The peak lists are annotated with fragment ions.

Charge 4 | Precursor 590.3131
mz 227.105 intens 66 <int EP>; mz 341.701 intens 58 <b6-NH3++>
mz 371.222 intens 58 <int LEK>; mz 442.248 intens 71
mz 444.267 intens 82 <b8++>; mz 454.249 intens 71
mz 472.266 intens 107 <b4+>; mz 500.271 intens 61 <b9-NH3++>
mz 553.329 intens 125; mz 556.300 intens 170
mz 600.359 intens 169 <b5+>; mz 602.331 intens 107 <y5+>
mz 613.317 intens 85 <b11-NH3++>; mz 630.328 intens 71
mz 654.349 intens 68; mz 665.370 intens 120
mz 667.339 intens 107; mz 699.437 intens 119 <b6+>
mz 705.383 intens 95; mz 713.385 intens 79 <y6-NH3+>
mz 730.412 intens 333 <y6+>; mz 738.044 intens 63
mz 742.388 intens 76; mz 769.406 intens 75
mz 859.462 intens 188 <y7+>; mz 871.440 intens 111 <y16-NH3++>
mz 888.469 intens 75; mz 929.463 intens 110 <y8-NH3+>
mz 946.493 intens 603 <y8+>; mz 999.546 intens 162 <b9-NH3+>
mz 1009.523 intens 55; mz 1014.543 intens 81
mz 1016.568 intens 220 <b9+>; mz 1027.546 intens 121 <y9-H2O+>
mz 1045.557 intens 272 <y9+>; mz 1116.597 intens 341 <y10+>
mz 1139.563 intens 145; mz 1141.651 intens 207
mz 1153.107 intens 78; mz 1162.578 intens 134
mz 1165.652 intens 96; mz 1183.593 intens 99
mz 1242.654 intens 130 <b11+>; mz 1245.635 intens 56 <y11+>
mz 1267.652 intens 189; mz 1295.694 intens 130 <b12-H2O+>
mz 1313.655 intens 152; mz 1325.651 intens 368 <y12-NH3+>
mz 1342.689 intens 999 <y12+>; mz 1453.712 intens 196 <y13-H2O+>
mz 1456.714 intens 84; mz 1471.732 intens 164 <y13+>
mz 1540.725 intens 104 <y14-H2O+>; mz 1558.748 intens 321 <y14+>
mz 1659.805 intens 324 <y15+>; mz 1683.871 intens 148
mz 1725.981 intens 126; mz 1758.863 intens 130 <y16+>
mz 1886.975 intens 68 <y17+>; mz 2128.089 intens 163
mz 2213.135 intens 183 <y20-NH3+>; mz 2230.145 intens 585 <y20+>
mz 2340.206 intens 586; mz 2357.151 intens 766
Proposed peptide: KTLEKVTSEPEAVSEKREIQG [0.99]
Mods: none; Monoisotopic mass: 2357.2438 Da; Error: -8.7 ppm; Backbone bonds with an ion: 14 of 20; From protein: Microtubule-associated protein 2 (Map2, P15146); Location: 515-535; Species: Rattus norvegicus; Stretches of unproven order: T2-E4, R17-G21

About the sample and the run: The analysed material came from Rattus norvegicus. Fast-scan cyclic voltammetry at carbon microelectrodes was used to co-detect dopamine and met-enkephalin release in rat striatal slices under electrical stimulation of varying parameters. Peptides released from slices were captured on C18 microbeads and analysed by mass spectrometry to validate the enkephalin signals. Conditions of this sample: material: striatal slice releasate; extract: C18 microbead capture. A protease was not used on the sample before the peptides were measured. Mass spectrometer used: timsTOF Pro 2.